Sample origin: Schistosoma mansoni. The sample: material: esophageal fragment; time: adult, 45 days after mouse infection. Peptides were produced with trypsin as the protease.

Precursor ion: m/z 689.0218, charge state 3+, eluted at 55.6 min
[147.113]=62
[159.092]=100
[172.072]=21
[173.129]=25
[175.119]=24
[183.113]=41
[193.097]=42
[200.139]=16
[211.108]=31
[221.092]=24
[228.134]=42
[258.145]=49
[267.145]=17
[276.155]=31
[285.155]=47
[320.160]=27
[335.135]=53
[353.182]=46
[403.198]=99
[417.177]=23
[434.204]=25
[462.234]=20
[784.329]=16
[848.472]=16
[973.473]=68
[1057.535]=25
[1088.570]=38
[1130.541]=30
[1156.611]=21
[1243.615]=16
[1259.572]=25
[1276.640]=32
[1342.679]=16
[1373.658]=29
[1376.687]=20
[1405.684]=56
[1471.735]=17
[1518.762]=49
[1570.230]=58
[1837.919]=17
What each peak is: {"159.092": "imm(W)", "973.473": "y9", "147.113": "y1", "1405.684": "y12", "335.135": "int NGY", "258.145": "y2-H2O", "1518.762": "y13", "285.155": "b3", "193.097": "int GY-CO", "228.134": "b2", "1276.640": "y11", "211.108": "b2-NH3", "276.155": "y2", "320.160": "int GYV", "434.204": "int NGYV", "221.092": "int GY", "172.072": "int NG", "462.234": "y3", "1837.919": "y16", "267.145": "b3-H2O", "200.139": "a2"}
Proposed sequence: INGYVIEFRPVNGGSWEK
Certainty: 99%
Elemental formula: C95H141N25O27
Explained intensity: 59%
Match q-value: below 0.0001